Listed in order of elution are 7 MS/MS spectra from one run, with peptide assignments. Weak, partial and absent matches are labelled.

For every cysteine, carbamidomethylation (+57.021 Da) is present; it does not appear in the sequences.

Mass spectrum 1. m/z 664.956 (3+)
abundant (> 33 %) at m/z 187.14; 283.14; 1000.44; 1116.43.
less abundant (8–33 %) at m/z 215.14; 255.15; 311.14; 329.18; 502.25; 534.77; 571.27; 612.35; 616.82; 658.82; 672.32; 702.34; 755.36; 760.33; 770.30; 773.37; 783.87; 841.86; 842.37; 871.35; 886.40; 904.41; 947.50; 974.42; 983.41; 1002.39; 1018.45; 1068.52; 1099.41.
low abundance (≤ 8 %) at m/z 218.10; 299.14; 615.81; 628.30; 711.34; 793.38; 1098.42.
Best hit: FYYSSGSSS[+79.9663]PTHAKSAHV [uncertain]; FYYSSGSS[+79.9663]SPTHAKSAHV [outside chance]; FYYSS[+79.9663]GSSSPTHAKSAHV [outside chance]; FYYS[+79.9663]SGSSSPTHAKSAHV [outside chance]
The doubt is over which residue is modified.
Neutral mass: 1991.846 Da
Assignments for the leading candidate: y2 at 255.15, y6 at 612.35, y9 at 947.50, y15²⁺ at 760.33, y16²⁺ at 841.86, b2 at 311.14, y15-H3PO4²⁺ at 711.34, a2 at 283.14, y16²⁺ iso1 at 842.37

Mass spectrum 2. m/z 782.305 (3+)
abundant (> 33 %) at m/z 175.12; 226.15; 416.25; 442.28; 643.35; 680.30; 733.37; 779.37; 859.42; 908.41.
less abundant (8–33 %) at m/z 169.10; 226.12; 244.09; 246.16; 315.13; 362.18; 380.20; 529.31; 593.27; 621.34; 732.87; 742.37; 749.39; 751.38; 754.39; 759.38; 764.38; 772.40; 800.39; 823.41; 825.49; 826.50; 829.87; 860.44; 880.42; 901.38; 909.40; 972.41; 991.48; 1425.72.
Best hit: RASYDSVEDS[+79.9663]S[+79.9663]ESENSPVAR [secure]
Elemental formula: C87H139N27O45P2
Bond coverage: 11 of 19
Neutral mass: 2343.893 Da
Assignments: y1 at 175.12, y2 at 246.16, y4 at 442.28, y5 at 529.31, y6 at 643.35, y7 at 772.40, y8 at 859.42, b5 at 593.27, b6 at 680.30, b7 at 779.37, b8 at 908.41, y7-H2O at 754.39, a7 at 751.38, a8 at 880.42, internal-EN at 244.09

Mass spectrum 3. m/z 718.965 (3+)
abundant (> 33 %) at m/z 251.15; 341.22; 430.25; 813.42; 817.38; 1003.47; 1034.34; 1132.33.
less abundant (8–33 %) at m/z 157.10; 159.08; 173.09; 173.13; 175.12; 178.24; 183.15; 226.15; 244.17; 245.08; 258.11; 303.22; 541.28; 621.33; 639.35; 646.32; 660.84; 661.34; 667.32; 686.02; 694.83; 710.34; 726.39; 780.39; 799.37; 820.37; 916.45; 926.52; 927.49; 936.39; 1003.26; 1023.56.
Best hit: HLS[+79.9663]STS[+79.9663]DDEPLSSVNHAAK [outside chance]; HLS[+79.9663]S[+79.9663]TSDDEPLSSVNHAAK [outside chance]; HLS[+79.9663]ST[+79.9663]SDDEPLSSVNHAAK [outside chance]; HLSS[+79.9663]TS[+79.9663]DDEPLSSVNHAAK [outside chance]
The doubt is over which residue is modified.
Neutral mass: 2153.873 Da
Assignments for the leading candidate: y6 at 639.35, y7 at 726.39, y8 at 813.42, y9 at 926.52, y10 at 1023.56, b2 at 251.15, b8 at 1003.26, b9 at 1132.33, y16-H3PO4²⁺ at 820.37, b9-H3PO4 at 1034.34

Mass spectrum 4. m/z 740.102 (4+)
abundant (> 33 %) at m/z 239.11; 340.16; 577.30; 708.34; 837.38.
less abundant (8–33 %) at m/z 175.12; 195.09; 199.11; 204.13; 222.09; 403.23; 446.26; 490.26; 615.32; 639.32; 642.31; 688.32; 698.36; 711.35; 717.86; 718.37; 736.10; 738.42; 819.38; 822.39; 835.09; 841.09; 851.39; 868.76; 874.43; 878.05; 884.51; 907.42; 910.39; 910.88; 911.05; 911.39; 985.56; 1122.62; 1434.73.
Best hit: THTPS[+79.9663]PTSPKSNS[+79.9663]PQKHTPVLELEGK [outside chance]; THTPSPTS[+79.9663]PKSNS[+79.9663]PQKHTPVLELEGK [outside chance]; THTPS[+79.9663]PTS[+79.9663]PKSNSPQKHTPVLELEGK [outside chance]; THTPS[+79.9663]PTSPKS[+79.9663]NSPQKHTPVLELEGK [outside chance]
The doubt is over which residue is modified.
Neutral mass: 2956.379 Da
Assignments for the leading candidate: y2 at 204.13, y4 at 446.26, y8 at 884.51, y9 at 985.56, y10 at 1122.62, y13²⁺ at 738.42, b2 at 239.11, b3 at 340.16

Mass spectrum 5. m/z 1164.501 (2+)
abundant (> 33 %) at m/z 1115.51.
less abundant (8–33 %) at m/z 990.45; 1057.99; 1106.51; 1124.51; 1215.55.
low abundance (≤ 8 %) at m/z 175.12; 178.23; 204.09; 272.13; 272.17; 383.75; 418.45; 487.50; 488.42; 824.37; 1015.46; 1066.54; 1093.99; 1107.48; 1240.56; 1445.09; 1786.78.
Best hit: DRTAPSAGMQPQPS[+79.9663]LCSSAMR [uncertain]; DRTAPSAGMQPQPSLCSS[+79.9663]AMR [outside chance]; DRTAPSAGMQPQPSLCS[+79.9663]SAMR [outside chance]
The doubt is over which residue is modified.
Neutral mass: 2326.987 Da
Assignments for the leading candidate: y1 at 175.12, y7 at 824.37, b2 at 272.13, b10 at 1015.46, b12 at 1240.56, y9-H3PO4 at 990.45, y11-H3PO4 at 1215.55, y17-H3PO4 at 1786.78, y20-H3PO4²⁺ at 1057.99, prec-H3PO4²⁺ at 1115.51

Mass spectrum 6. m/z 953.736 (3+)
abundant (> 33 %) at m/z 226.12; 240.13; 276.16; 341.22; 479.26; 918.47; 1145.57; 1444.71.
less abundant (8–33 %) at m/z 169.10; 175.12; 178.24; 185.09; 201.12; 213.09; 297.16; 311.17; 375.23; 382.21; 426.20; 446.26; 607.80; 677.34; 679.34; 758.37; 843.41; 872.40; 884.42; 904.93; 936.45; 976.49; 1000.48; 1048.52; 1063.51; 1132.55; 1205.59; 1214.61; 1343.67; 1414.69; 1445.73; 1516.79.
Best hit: GGSLGCQTETDPDTQS[+79.9663]PPYMGATSPPK [uncertain]
Neutral mass: 2858.186 Da
Assignments: y3 at 341.22, y10 at 1048.52, y11 at 1145.57, y12-H3PO4 at 1214.61, y12-H3PO4²⁺ at 607.80, y18-H3PO4²⁺ at 936.45, b4-H2O at 297.16
Another precursor seems to contribute: APAPAAPAAAEPQAEAPAAAASSEQSVAVKE, 3+, precursor 953.48. Ions: b2 at 169.10, b3 at 240.13, y2 at 276.16, y3 at 375.23, y4 at 446.26, b6 at 479.26, b11 at 918.47, b16 at 1414.69

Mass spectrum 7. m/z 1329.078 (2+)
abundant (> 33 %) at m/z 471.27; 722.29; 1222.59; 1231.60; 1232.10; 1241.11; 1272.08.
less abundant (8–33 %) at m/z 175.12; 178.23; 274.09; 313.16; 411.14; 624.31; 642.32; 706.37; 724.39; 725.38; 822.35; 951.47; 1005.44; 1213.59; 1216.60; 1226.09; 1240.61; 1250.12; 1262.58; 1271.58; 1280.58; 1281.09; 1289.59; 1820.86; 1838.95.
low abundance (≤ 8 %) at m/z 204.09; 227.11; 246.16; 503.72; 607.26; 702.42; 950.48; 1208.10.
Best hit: SRS[+79.9663]PVDSPVPASMFAPEPSS[+79.9663]PGAAR [favoured]; S[+79.9663]RSPVDSPVPASMFAPEPSS[+79.9663]PGAAR [outside chance]; SRS[+79.9663]PVDSPVPASMFAPEPS[+79.9663]SPGAAR [outside chance]
The doubt is over which residue is modified.
Neutral mass: 2656.141 Da
Assignments for the leading candidate: y1 at 175.12, y2 at 246.16, y5 at 471.27, y8 at 822.35, b3 at 411.14, b5 at 607.26, b6 at 722.29, b9 at 1005.44, b2-NH3 at 227.11, b3-H3PO4 at 313.16, b6-H3PO4 at 624.31

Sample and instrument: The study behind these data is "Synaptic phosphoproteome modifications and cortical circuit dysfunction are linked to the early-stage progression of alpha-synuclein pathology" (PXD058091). Taxonomy: Mus musculus. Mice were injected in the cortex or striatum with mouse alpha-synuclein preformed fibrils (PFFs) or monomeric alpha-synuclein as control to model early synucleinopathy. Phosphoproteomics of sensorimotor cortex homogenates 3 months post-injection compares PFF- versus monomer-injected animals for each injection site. Sample details: strain: C57; material: sensorimotor cortex homogenate; treatment: monomeric alpha-synuclein (control); time: 3 months post-injection; extract: phosphopeptide enrichment (PolyMAC). Cleaved with trypsin. Setup: Orbitrap Fusion Lumos, HCD.